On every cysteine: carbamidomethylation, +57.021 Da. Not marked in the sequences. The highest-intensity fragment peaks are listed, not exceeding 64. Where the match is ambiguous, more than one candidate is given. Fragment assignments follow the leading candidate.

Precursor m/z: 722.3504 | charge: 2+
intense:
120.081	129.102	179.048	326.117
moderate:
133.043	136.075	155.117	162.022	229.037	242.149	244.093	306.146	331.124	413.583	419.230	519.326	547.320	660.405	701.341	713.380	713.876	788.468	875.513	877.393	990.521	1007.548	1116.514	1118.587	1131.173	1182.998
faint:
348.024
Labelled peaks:
179.048  y1 +C
326.117  y2 +F
547.320  b5
660.405  b6 +L
788.468  b7 +Q
875.513  b8 +S
990.521  b9 +D
1118.587  b10 +Q
519.326  a5
242.149  int LQ
244.093  int DQ
306.146  int AAY
331.124  int QSD
419.230  int IAAY
120.081  Imm-F
133.043  Imm-C(cam)
136.075  Imm-Y
First choice: KIAAYLQSDQFC [99%]
Precursor error: -0.1 ppm
Explained intensity: 66%
Backbone bonds with an ion: 7 of 11
Protein match: Glutathione S-transferase Mu 3 (GSTM3, P21266)
Location: 197-208
Neutral mass: 1442.686 Da
Order not fixed by the main ion series: K1-Y5

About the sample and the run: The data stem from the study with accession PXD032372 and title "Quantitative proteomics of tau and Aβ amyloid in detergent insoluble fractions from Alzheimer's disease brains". The sample derives from Homo sapiens. The sample: material: frontal cortex; clinical group: Alzheimer's disease. The enzyme used for digestion was Lys-N. Mass spectrometer Orbitrap Eclipse, fragmentation HCD.